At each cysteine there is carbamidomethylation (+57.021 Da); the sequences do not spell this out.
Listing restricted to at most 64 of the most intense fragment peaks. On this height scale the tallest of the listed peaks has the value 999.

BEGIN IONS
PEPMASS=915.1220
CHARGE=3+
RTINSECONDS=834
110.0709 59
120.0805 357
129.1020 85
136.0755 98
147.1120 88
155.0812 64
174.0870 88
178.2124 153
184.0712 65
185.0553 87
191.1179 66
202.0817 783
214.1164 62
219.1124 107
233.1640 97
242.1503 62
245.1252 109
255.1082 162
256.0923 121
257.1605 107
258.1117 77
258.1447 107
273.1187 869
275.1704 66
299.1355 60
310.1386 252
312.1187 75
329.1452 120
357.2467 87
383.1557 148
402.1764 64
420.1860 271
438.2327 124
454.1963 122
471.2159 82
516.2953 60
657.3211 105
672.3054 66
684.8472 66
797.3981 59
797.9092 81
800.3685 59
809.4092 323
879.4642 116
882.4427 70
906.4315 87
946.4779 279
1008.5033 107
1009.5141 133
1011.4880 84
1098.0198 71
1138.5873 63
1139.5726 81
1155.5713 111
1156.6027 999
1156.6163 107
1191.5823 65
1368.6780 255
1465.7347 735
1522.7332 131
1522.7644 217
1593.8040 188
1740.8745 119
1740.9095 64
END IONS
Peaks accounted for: 147.11 is y1 +K | 275.17 is y2 +Q | 438.23 is y3 +Y | 809.41 is y7 | 946.48 is y8 +H | 1156.62 is y10 +PL | 1368.68 is y12 +PD | 684.85 is y12++ | 1465.73 is y13 +P | 1522.76 is y14 +G | 1593.80 is y15 +A | 797.40 is y15++ | 1740.87 is y16 +F | 202.08 is b2 +NS | 273.12 is b3 +A | 420.19 is b4 +F | 129.10 is y1-H2O | 257.16 is y2-H2O | 258.14 is y2-NH3 | 1138.59 is y10-H2O | 1139.57 is y10-NH3 | 184.07 is b2-H2O | 185.06 is b2-NH3 | 255.11 is b3-H2O | 256.09 is b3-NH3 | 402.18 is b4-H2O | 174.09 is a2 | 245.13 is a3 | 155.08 is int. GP | 191.12 is int. AF-CO | 214.12 is int. AAA | 219.11 is int. AF | 242.15 is int. IQ | 310.14 is int. PPD | 329.15 is int. QEA | 110.07 is immonium H | 120.08 is immonium F | 136.08 is immonium Y
Shortlist: {"NSAFIQEAAAFAGPPDPLHGNSLYQK": "very strong"}
Elemental formula: C124H183N33O38
Theoretical neutral mass: 2742.3402 Da
Error: +1.5 ppm
Residues whose order the peaks leave open: N1-S2, I5-A10, P15-D16, P17-L18, G20-L23

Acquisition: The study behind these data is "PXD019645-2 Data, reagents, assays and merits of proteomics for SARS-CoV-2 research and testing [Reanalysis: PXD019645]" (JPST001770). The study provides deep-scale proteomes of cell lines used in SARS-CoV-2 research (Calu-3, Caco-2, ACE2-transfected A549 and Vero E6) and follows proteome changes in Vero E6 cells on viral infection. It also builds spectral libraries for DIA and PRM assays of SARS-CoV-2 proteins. For digestion, trypsin was used. The instrument in this experiment was Orbitrap Fusion Lumos.